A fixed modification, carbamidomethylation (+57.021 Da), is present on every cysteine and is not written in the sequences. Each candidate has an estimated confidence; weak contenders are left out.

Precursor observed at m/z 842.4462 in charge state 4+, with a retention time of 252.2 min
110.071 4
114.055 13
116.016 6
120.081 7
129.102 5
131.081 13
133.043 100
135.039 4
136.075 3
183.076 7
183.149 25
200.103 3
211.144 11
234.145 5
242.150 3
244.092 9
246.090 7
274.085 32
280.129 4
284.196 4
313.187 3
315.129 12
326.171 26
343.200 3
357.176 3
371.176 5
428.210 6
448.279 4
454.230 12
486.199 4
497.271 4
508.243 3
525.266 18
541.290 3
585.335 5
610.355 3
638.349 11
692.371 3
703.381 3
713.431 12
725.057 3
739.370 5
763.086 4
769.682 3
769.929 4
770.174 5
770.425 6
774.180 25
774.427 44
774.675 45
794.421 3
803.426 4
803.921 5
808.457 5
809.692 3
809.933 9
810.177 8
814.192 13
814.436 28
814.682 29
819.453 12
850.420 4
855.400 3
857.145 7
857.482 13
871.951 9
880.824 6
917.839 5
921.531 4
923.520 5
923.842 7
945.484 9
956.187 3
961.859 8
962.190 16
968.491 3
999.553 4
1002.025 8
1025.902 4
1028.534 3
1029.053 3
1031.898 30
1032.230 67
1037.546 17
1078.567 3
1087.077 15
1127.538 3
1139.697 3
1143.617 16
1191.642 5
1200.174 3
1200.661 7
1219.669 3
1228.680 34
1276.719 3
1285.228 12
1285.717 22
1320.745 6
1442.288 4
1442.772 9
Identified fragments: y2 = 234.145 | y4 = 448.279 | y5 = 585.335 | y6 = 713.431 | y13++ = 739.370 | y14++ = 803.426 | y15++ = 871.951 | y16++ = 945.484 | y17++ = 1002.025 | y18++ = 1037.546 | y19++ = 1087.077 | y19+++ = 725.057 | y20++ = 1143.617 | y21++ = 1200.174 | y22++ = 1228.680 | y22+++ = 819.453 | y23++ = 1285.228 | y23+++ = 857.145 | y24++ = 1320.745 | y24+++ = 880.824 | y25+++ = 923.520 | y26++ = 1442.288 | y26+++ = 961.859 | y27+++ = 999.553 | y28+++ = 1031.898 | y28++++ = 774.180 | b1 = 114.055 | b2 = 274.085 | y1-H2O = 129.102 | y14-H2O++ = 794.421 | y18-H2O++ = 1028.534 | y19-NH3++ = 1078.567 | y21-NH3++ = 1191.642 | y22-H2O++ = 1219.669 | y23-NH3++ = 1276.719 | a2 = 246.090 | internal AIG = 242.150 | internal IGL = 284.196 | internal QAI = 313.187 | internal DQA = 315.129 | internal PLD = 326.171 | internal LDQ = 357.176 | internal CPL = 371.176 | internal PLDQ = 454.230 | internal CPLD = 486.199 | internal PLDQA = 525.266 | internal PLDQAI = 638.349 | Imm-H = 110.071 | Imm-F = 120.081 | Imm-C(cam) = 133.043 | Imm-Y = 136.075 | y28++++ isotope = 774.427 | y28++++ 2nd isotope = 774.675 | y14++ isotope = 803.921 | y23+++ isotope = 857.482 | y26+++ isotope = 962.190 | y28+++ isotope = 1032.230
Ranked matches: {"[+42.0106]-ACPLDQAIGLLVAIFHKYSGREGDKHTLSK": 0.99}
Modified residues: acetylation on the N-terminus
Elemental formula: C150H240N42O44S
Monoisotopic mass: 3365.7554 Da
Explained intensity: 71%
Backbone bonds with an ion: 21 of 29
Protein match: Protein S100-A6 (S100A6, P06703)
Position in protein: 2-31
Stretches of unproven order: Y18-D24, T27-L28, S29-K30

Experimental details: Sample: Homo sapiens. Conditions of this sample: material: cell line; strain: OVCA433. Digestion protease: trypsin. Acquired with HCD fragmentation.